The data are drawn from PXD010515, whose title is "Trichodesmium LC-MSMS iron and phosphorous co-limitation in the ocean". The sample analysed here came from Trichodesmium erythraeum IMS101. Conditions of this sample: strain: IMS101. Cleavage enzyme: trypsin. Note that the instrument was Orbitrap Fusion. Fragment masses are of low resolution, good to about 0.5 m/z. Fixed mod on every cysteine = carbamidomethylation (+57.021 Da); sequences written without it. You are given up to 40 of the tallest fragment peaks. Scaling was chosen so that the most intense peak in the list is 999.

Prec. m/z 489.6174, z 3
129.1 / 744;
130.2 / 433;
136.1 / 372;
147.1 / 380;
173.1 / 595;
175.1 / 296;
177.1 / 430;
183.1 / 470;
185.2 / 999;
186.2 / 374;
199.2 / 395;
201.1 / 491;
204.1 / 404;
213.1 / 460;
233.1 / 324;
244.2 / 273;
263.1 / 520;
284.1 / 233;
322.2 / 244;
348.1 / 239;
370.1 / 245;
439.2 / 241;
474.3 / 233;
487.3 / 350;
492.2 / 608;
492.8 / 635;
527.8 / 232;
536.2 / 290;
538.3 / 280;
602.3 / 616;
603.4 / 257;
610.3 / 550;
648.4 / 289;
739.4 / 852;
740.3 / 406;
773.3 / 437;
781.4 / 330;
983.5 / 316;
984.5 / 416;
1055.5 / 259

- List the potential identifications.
  VLVTAPFHDIGIGK (confidence 99%)

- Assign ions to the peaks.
  y1-H2O 129.1, y1 147.1, a2 185.2, y2 204.1, b2 213.1, y5++ 244.2, a3 284.1, y7++ 370.1, y5 487.3, y9++ 492.2, y10++ 527.8, b10-H2O++ 538.3, y6 602.3, y6 iso1 603.4, y7 739.4, y7 iso1 740.3, y9 983.5